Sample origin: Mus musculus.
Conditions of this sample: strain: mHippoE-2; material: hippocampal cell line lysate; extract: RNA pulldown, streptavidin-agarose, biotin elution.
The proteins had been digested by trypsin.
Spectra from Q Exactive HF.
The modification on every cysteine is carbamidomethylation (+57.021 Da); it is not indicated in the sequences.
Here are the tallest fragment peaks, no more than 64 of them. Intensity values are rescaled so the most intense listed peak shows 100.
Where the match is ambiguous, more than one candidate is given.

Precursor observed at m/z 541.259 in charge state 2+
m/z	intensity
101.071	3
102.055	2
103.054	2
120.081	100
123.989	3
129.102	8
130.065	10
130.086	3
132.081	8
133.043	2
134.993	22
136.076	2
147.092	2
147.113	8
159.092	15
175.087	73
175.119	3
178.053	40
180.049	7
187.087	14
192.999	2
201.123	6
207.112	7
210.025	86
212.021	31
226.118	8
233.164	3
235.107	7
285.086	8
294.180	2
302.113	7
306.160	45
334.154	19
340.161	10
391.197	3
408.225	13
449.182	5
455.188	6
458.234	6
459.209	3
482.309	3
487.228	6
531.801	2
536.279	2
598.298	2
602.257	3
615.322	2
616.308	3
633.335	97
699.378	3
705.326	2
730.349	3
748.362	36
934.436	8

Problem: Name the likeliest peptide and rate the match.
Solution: FWDPQNFK, 0.99

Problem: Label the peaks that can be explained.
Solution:
immonium Q: 101.07
immonium F: 120.08
y1-H2O: 129.10
y1-NH3: 130.09
y1: 147.11
immonium W: 159.09
int. PQ: 226.12
y2: 294.18
int. WD: 302.11
a2: 306.16
b2: 334.15
int. PQN: 340.16
y3-NH3: 391.20
y3: 408.23
b3: 449.18
int. DPQN: 455.19
y7-NH3 2+: 459.21
int. PQNF: 487.23
y4: 536.28
y5-NH3: 616.31
y5: 633.34
y6-H2O: 730.35
y6: 748.36
y7: 934.44